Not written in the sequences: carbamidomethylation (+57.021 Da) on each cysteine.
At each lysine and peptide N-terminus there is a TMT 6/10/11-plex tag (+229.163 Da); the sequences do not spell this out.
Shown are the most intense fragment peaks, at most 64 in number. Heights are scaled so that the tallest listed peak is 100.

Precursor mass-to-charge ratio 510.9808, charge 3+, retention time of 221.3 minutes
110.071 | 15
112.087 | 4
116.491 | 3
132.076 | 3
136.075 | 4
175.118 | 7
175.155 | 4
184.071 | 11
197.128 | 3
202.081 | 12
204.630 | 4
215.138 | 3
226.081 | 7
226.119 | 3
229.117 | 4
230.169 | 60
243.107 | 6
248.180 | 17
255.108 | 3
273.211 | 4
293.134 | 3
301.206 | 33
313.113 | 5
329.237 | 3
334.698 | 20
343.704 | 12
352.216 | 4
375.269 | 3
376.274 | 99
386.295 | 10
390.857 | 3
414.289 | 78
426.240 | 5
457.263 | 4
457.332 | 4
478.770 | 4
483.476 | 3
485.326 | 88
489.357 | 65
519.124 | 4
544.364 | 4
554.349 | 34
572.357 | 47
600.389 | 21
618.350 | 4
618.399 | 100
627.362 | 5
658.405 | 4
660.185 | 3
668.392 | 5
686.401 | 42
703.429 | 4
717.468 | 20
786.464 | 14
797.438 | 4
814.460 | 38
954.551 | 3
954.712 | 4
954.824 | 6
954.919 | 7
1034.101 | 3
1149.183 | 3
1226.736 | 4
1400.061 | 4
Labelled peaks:
SN-H2O internal 184.071
SN internal 202.081
VE internal 229.117
whole tag 230.169
NQ internal 243.107
a(1) 273.211
b(1) 301.206
y(1) 376.274
a(2) 386.295
b(2) 414.289
a(3) 457.332
b(3) 485.326
y(2) 489.357
a(4) 544.364
b(4)-H2O 554.349
b(4) 572.357
y(3)-H2O 600.389
y(3) 618.399
a(5) 658.405
b(5)-H2O 668.392
b(5) 686.401
y(4) 717.468
a(6) 786.464
b(6)-NH3 797.438
b(6) 814.460
Best candidate: AIASNQVEIK (99%)
PTMs: only the fixed ones | Theoretical neutral mass: 1529.9183 Da | Mass error: +1.5 ppm | Share of listed intensity explained: 80% | Backbone bonds with an ion: 9 of 9 | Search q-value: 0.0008 | Residues the ladder does not order: none

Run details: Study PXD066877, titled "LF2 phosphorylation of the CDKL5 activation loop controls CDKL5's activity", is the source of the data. The sample was prepared from Chlamydomonas reinhardtii. The sample: method: TMT 6-plex, Q Exactive Plus. The digest was prepared with trypsin. Fragmentation by HCD.